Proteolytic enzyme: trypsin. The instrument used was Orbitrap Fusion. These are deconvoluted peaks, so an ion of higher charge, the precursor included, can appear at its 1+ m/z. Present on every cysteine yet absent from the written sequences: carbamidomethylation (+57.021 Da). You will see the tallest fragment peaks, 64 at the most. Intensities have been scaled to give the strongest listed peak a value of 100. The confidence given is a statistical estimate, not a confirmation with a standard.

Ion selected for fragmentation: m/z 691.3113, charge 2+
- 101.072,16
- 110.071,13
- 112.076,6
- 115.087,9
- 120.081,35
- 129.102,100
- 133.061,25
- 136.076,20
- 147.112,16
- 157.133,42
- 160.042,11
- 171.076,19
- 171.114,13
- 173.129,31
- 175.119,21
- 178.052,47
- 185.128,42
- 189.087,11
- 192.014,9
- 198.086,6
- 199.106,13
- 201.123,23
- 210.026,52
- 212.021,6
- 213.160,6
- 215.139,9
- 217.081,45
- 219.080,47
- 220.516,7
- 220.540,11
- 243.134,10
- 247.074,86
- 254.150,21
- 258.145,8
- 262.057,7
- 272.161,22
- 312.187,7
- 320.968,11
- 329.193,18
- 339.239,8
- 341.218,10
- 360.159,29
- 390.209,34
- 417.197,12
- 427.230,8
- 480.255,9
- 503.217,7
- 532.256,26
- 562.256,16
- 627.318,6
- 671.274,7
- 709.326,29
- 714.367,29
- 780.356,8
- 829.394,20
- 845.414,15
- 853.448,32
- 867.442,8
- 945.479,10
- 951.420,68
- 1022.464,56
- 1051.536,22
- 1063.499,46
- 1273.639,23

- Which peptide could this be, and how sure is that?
  1. DMLAGNAFGDAGSR (99%)

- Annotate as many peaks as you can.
  m/z 120.081: imm. F
m/z 175.119: y1
m/z 219.080: a2
m/z 247.074: b2
m/z 360.159: b3
m/z 390.209: y4
m/z 503.217: y11-NH3++
m/z 562.256: y6
m/z 709.326: y7
m/z 780.356: y8
m/z 951.420: y10
m/z 1022.464: y11